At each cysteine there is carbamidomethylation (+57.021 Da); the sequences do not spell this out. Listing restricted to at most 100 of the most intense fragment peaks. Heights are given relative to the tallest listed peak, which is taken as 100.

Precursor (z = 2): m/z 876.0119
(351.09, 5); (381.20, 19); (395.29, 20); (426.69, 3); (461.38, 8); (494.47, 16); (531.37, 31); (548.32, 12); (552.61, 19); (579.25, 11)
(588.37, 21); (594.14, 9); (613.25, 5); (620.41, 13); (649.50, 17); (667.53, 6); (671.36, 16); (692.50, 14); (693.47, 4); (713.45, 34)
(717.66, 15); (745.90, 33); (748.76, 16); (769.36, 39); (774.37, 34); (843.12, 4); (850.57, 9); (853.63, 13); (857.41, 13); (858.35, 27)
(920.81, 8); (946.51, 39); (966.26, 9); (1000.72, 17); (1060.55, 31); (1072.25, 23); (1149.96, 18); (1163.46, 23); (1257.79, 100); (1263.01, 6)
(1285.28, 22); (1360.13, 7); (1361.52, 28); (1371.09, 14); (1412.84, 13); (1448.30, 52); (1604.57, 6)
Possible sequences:
1) (+26)-IGALLPYFVYVVSGVK | 0.85
PTMs: an acetaldehyde adduct on the N-terminus
Mass error: +1.3 ppm
Intensity explained: 25%
Species: Homo sapiens
Observed mass: 1750.009 Da
Order taken from the database: I1-L4, P6-F8, V12-K16
Peak annotations: y6 588.37; y8 850.57; y11 1257.79; b4 381.20; b5 494.47; b9 1000.72; b10 1163.46; b11 1263.01; y11-H2O^2 620.41

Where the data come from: The sample was taken from Homo sapiens. The sample: strain: MCF-7; material: cells; extract: immunoprecipitate, in-gel trypsin digest. Digestion protease: trypsin. MS2 resolution: low (0.5 m/z tolerance).